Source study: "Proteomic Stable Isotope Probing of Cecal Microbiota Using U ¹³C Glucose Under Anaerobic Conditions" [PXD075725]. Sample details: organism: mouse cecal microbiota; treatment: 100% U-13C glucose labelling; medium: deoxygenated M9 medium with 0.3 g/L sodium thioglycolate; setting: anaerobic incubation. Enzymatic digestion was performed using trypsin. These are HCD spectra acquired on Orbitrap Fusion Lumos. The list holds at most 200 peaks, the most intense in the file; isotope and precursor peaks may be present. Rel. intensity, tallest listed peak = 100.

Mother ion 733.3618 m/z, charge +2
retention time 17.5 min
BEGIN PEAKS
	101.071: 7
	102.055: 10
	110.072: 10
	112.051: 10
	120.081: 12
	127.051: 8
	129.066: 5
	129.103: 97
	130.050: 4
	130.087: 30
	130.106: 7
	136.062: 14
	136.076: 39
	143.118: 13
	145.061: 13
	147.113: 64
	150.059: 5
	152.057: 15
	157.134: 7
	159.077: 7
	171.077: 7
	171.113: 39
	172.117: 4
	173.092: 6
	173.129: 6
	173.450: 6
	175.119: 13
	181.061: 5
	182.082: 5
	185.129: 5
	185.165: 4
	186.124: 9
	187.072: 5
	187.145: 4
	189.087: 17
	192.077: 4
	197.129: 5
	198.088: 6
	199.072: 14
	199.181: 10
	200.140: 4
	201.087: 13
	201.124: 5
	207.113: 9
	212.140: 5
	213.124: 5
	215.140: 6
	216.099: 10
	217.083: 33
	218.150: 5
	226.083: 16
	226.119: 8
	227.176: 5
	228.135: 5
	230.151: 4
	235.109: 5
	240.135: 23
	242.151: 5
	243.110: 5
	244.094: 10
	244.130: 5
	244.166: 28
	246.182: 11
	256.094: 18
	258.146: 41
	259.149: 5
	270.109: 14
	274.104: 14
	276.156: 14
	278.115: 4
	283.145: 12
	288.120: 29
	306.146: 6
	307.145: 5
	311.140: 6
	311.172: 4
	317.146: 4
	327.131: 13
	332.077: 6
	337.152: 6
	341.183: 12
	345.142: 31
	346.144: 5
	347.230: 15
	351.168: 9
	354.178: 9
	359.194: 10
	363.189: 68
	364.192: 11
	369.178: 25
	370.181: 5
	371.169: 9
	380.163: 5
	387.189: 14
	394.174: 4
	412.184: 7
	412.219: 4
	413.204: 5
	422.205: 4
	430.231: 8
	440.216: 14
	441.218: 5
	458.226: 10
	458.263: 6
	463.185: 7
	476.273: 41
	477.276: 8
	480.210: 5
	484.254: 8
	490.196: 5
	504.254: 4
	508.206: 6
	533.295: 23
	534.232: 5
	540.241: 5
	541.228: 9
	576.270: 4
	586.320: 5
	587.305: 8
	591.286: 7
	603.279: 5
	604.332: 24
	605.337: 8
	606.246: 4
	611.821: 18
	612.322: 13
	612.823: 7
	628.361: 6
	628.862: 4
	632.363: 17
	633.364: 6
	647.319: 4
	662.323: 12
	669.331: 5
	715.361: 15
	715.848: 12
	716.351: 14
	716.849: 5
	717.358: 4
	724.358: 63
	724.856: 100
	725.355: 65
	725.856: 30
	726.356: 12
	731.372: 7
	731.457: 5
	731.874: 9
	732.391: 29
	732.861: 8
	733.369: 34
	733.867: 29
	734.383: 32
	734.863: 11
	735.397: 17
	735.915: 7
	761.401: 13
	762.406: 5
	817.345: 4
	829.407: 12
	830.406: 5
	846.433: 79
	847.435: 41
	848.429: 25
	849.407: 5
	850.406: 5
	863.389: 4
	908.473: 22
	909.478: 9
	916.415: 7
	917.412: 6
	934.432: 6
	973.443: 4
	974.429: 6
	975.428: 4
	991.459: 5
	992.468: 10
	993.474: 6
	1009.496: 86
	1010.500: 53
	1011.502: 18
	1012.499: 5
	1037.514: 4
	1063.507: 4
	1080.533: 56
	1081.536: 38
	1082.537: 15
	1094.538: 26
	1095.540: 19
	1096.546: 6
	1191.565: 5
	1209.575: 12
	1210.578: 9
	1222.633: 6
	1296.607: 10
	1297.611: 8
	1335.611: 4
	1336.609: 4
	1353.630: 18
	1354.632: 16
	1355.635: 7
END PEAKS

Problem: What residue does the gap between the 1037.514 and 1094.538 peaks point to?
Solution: Gap: 57.024 | Match: glycine (G) | Residue mass: 57.021

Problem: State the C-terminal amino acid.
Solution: Lysine, K.

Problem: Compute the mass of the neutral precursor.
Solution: Subtract 1.00728 from the m/z and multiply the result by 2: 1464.709 Da.

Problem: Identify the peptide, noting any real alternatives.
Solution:
1) QDKGEFEVGETVK (99%)

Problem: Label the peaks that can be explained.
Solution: 147.113 is y1; 246.182 is y2; 347.230 is y3; 476.273 is y4; 533.295 is y5; 632.363 is y6; 761.401 is y7; 908.473 is y8; 1037.514 is y9; 1094.538 is y10; 1222.633 is y11; 611.821 is y11(2+); 669.331 is y12(2+); 244.094 is b2; 129.103 is y1-18; 130.087 is y1-17; 458.263 is y4-18; 226.083 is b2-18; 354.178 is b3-18; 412.184 is b4-17; 540.241 is b5-18; 541.228 is b5-17; 817.345 is b7-17; 916.415 is b8-17; 101.071 is a1; 216.099 is a2; 724.358 is precursor-18(2+); 724.856 is precursor-17(2+); 733.369 is precursor(2+); 270.109 is int. GET-18; 288.120 is int. GET; 387.189 is int. VGET; 463.185 is int. GEFE; 102.055 is Imm-E; 120.081 is Imm-F; 130.106 is y1-18 iso1; 477.276 is y4 iso1; 612.322 is y11(2+) iso1; 612.823 is y11(2+) iso2; 633.364 is y6 iso1; 725.355 is precursor-17(2+) iso1; 725.856 is precursor-17(2+) iso2; 726.356 is precursor-17(2+) iso3; 733.867 is precursor(2+) iso1; 762.406 is y7 iso1; 909.478 is y8 iso1; 917.412 is b8-17 iso1; 1095.540 is y10 iso1; 1096.546 is y10 iso2

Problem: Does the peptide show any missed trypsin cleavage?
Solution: 1 found, after K3.

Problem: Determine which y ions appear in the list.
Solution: y1, y2, y3, y4, y5, y6, y7, y8, y9, y10, y11 and y12.

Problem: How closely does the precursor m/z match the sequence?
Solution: The calculated m/z equals 733.3621; accordingly, the error equals -0.4 ppm.